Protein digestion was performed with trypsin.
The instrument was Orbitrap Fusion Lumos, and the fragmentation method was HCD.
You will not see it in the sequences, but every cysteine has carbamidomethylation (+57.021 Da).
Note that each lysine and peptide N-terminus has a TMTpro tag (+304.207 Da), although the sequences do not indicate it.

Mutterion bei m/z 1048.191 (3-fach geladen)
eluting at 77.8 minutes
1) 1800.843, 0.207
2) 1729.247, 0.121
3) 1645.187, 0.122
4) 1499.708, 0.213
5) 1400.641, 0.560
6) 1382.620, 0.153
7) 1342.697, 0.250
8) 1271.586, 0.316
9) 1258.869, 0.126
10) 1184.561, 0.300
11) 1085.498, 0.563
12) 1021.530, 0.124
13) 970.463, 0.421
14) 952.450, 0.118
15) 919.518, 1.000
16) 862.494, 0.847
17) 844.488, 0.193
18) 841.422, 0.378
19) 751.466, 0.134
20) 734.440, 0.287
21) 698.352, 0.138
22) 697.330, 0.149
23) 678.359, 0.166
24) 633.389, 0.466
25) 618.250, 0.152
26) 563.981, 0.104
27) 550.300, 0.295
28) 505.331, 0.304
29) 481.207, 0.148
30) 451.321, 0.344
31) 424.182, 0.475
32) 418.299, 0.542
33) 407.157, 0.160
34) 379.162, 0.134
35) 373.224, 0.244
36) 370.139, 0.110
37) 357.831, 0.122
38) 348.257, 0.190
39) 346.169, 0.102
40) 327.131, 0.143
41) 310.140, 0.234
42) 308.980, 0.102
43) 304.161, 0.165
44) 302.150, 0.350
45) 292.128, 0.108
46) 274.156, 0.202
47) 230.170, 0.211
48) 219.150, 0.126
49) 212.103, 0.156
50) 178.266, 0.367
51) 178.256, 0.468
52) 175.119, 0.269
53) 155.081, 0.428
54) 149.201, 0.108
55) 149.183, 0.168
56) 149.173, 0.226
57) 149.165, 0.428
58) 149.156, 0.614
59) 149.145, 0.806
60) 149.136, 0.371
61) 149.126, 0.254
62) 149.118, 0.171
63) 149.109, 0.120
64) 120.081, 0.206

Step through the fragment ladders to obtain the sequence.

A neutral mass of 3141.551 Da follows from the precursor at m/z 1048.191 with charge 3+.

y series, reading in from the C-terminus, initial value water plus a proton (19.018):
y1 175.119: +156.101 = R
y2 304.161: +129.042 = E
y4 550.300: +246.139 = maybe F + V; order not shown
y5 678.359: +128.059 = Q
y6 841.422: +163.063 = Y
y7 970.463: +129.041 = E
y8 1085.498: +115.035 = D
y9 1184.561: +99.063 = V
y10 1271.586: +87.025 = S
y11 1400.641: +129.055 = E
y12 1499.708: +99.067 = V
y 1800.843: +301.135 = an unresolved gap
Remainder from the last y ion to MH+: 1341.72 = an unresolved gap

The b ladder begins at 1.007 (a proton) and is read from the N-terminus:
b1 418.299: +417.292 = L/I with the terminal +304.21
b2 505.331: +87.032 = S
b3 633.389: +128.058 = Q
b4 734.440: +101.051 = T
b5 862.494: +128.054 = Q
b6 919.518: +57.024 = G
b 1342.697: +423.179 = an unresolved gap

Partial sequence: LSQTQG<423.179><301.135>VESVDEYQ<246.139>ER. L = Leu or Ile.

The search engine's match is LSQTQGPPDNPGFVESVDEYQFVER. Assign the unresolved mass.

PPDN weighs 423.175, for the gap of 423.179.
PGF weighs 301.143, for the gap of 301.135.
FV weighs 246.137, for the gap of 246.139.
The peptide's calculated mass is 3141.522 Da.

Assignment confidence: 90%
Annotated peaks: 919.518 b(6) | 862.494 b(5) | 1085.498 y(8) | 1400.641 y(11) | 418.299 b(1) | 424.182 int. PPDN | 633.389 b(3) | 155.081 int. GP | 970.463 y(7) | 841.422 y(6) | 302.150 int. PGF | 1271.586 y(10) | 505.331 b(2) | 1184.561 y(9) | 550.300 y(4) | 734.440 b(4) | 175.119 y(1) | 1342.697 b(10) | 310.140 int. PPD | 1499.708 y(12) | 1800.843 y(15) | 120.081 F immonium | 844.488 b(5)-H2O | 678.359 y(5) | 304.161 y(2) | 212.103 int. NP | 1382.620 y(11)-H2O | 481.207 int. PDNPG | 327.131 int. PDN | 952.450 y(7)-H2O | 292.128 int. YQ